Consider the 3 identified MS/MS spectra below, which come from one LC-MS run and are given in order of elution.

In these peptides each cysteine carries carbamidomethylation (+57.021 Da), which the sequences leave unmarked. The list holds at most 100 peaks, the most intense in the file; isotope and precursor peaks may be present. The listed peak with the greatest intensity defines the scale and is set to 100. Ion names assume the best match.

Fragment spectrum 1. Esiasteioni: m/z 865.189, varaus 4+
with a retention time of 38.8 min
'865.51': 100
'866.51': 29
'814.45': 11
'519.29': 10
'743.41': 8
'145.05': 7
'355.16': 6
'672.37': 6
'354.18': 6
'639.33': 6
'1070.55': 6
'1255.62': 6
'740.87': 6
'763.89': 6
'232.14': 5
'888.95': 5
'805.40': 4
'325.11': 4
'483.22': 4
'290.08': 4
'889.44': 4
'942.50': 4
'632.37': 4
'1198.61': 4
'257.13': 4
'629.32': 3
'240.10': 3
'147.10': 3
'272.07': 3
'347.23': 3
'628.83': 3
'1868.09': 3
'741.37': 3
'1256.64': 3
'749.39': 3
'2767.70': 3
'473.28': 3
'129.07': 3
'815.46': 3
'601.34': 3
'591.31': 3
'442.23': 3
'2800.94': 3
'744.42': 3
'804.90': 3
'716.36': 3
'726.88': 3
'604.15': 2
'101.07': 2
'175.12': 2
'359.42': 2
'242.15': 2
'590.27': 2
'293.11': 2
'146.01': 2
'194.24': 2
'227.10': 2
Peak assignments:
175.12 → y1 +R
232.14 → y2 +G
473.28 → y4 +QL
601.34 → y5 +Q
672.37 → y6 +A
743.41 → y7 +A
814.45 → y8 +A
942.50 → y9 +Q
1070.55 → y10 +Q
1198.61 → y11 +Q
242.15 → b2 +LQ
1255.62 → b10
740.87 → b12++ +PQ
804.90 → b13++ +Q
888.95 → b15++ +PA
591.31 → y11-NH3++
354.18 → internal-QQP
355.16 → internal-PEQ
741.37 → b12++ M+1
744.42 → y7 M+1
805.40 → b13++ M+1
815.46 → y8 M+1
889.44 → b15++ M+1
Candidate: LQHQQLHNQQPQQPAPEQQQQQAAAQQLGR at M+1, 0.90
Calculated monoisotopic mass: 3455.7155 Da

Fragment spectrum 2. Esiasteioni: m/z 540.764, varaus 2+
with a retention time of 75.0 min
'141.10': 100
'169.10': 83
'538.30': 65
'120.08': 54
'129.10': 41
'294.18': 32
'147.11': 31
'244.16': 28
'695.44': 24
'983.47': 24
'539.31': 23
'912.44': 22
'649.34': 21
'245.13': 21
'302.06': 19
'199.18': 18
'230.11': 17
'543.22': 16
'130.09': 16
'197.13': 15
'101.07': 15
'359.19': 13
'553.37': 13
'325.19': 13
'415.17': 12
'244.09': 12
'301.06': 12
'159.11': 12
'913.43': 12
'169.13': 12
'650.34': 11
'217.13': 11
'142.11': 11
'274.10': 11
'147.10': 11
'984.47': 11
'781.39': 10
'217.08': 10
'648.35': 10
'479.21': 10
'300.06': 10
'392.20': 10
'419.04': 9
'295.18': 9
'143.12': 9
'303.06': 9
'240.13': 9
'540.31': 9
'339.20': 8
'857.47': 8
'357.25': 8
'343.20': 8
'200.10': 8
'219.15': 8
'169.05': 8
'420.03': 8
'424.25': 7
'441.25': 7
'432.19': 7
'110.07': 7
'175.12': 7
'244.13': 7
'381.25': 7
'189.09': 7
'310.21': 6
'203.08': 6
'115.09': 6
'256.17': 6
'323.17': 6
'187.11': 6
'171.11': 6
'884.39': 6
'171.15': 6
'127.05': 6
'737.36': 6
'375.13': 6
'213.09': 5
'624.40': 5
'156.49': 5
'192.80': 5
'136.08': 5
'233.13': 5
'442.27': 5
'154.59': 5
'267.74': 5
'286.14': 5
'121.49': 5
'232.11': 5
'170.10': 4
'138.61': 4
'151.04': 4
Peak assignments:
147.11 → y1 +K
294.18 → y2 +F
441.25 → y3 +F
538.30 → y4 +P
781.39 → y6 +DQ
912.44 → y7 +M
983.47 → y8 +A
169.10 → b2 +PA
415.17 → b4 +MD
543.22 → b5 +Q
129.10 → y1-H2O
130.09 → y1-NH3
649.34 → y5-NH3
141.10 → a2
203.08 → internal-AM
217.13 → internal-PF-CO
244.09 → internal-DQ
245.13 → internal-PF
375.13 → internal-MDQ
392.20 → internal-PFF
101.07 → imm(Q)
120.08 → imm(F)
142.11 → a2 M+1
170.10 → b2 M+1
295.18 → y2 M+1
539.31 → y4 M+1
540.31 → y4 M+2
650.34 → y5-NH3 M+1
984.47 → y8 M+1
Candidate: PAMDQPFFK, 0.99
Calculated monoisotopic mass: 1079.5110 Da

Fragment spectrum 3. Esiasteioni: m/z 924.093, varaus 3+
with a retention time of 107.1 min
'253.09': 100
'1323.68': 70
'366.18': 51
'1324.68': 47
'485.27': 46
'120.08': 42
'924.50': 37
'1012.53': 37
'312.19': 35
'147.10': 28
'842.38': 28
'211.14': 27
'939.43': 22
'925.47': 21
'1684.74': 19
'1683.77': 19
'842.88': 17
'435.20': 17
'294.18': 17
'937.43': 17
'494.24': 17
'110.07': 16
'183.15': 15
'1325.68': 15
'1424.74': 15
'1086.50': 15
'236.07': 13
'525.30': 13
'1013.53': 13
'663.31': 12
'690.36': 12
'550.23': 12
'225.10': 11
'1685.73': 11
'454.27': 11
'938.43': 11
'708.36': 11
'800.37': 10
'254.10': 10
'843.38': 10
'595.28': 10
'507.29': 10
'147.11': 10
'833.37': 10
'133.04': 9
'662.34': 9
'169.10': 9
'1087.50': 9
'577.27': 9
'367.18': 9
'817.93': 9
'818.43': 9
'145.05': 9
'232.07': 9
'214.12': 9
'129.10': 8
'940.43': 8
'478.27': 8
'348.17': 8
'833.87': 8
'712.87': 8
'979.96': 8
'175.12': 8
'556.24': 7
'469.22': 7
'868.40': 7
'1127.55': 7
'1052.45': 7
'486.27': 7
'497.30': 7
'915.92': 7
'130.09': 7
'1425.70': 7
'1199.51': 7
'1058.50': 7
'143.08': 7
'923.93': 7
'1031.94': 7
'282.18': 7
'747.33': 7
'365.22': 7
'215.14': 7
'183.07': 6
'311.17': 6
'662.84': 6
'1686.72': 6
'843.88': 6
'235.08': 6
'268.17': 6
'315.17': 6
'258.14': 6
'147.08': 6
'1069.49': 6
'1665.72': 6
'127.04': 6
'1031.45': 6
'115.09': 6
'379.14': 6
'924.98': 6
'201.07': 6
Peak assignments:
147.11 → y1 +K
435.20 → y3 +CQ
550.23 → y4 +D
663.31 → y5 +L
800.37 → y6 +H
937.43 → y7 +H
469.22 → y7++
1052.45 → y8 +D
1199.51 → y9 +F
1683.77 → y15
842.38 → y15++
915.92 → y16++ +F
1031.45 → y18++ +CA
253.09 → b2 +DH
366.18 → b3 +L
494.24 → b4 +Q
595.28 → b5 +T
708.36 → b6 +L
868.40 → b7 +C
939.43 → b8 +A
1086.50 → b9 +F
129.10 → y1-H2O
130.09 → y1-NH3
258.14 → y2-NH3
1665.72 → y15-H2O
833.37 → y15-H2O++
235.08 → b2-H2O
348.17 → b3-H2O
577.27 → b5-H2O
690.36 → b6-H2O
1069.49 → b9-NH3
225.10 → a2
1058.50 → a9
215.14 → internal-TL
232.07 → internal-CA
379.14 → internal-CAF
110.07 → imm(H)
120.08 → imm(F)
133.04 → imm(C(cam))
254.10 → b2 M+1
367.18 → b3 M+1
833.87 → y15-H2O++ M+1
842.88 → y15++ M+1
843.38 → y15++ M+2
843.88 → y15++ M+3
938.43 → y7 M+1
940.43 → b8 M+1
Candidate: DHLQTLCAFPGSGSVFDHHLDCQK at M+1, 0.99
Calculated monoisotopic mass: 2768.2435 Da

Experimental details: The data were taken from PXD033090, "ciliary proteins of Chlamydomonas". In terms of species, the sample is from Chlamydomonas reinhardtii. Recorded for this sample: strain: 21gr (CC-1690, mt+); genotype: wild type; material: cilia. Proteolytic enzyme: trypsin. Mass spectrometer: Q Exactive HF. Fragmentation method: HCD.